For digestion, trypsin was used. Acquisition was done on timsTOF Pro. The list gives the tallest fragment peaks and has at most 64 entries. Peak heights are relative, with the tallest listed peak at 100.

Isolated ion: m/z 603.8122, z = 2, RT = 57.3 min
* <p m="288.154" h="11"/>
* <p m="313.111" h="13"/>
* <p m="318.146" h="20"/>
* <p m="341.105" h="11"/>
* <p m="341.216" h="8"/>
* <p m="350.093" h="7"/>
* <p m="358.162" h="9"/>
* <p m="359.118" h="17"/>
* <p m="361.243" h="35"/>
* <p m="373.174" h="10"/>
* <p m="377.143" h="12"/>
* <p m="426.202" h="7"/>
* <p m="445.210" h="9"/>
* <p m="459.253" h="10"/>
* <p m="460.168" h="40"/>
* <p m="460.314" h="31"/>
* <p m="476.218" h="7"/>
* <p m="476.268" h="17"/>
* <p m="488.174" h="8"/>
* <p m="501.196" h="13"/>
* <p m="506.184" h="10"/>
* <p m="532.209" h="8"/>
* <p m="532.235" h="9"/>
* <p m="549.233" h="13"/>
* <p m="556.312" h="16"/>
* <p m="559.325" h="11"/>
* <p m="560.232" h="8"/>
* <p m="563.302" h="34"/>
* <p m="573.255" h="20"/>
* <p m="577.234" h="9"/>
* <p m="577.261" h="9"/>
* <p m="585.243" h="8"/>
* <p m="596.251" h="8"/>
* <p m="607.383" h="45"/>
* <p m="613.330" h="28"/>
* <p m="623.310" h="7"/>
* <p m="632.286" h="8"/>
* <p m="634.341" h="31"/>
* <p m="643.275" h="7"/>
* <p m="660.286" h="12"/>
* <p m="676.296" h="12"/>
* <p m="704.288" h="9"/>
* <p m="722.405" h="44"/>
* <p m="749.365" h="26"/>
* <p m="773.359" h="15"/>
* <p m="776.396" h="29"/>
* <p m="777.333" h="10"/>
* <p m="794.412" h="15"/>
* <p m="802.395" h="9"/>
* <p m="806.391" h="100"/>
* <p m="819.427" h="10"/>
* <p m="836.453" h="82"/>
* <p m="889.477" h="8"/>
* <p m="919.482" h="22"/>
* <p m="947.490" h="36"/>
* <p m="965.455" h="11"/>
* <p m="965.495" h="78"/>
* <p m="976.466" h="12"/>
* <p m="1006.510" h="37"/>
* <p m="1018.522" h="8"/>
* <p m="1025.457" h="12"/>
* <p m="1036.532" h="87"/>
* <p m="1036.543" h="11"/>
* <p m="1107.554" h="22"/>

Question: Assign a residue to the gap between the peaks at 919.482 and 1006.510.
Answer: A residue mass of 87.032, that of serine (S), matches the observed gap of 87.028.

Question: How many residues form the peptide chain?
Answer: Residues: 12.

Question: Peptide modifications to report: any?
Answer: The answer is no.

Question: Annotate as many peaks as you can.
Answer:
- y4, 476.27
- y5 +S, 563.30
- y6 +A, 634.34
- y7 +D, 749.37
- y8 +G, 806.39
- y9 +L, 919.48
- y10 +S, 1006.51
- b3 +SIS, 288.15
- y4-NH3, 459.25

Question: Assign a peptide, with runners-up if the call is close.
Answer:
#1 SISLGDASEISK (confidence 0.99)
Probable co-eluting peptide: TAAENDFVTLK (2+), giving y3 361.24, b4 373.17, y4 460.31, y5 607.38, y6 722.41, y7 836.45, y8 965.50, y9 1036.53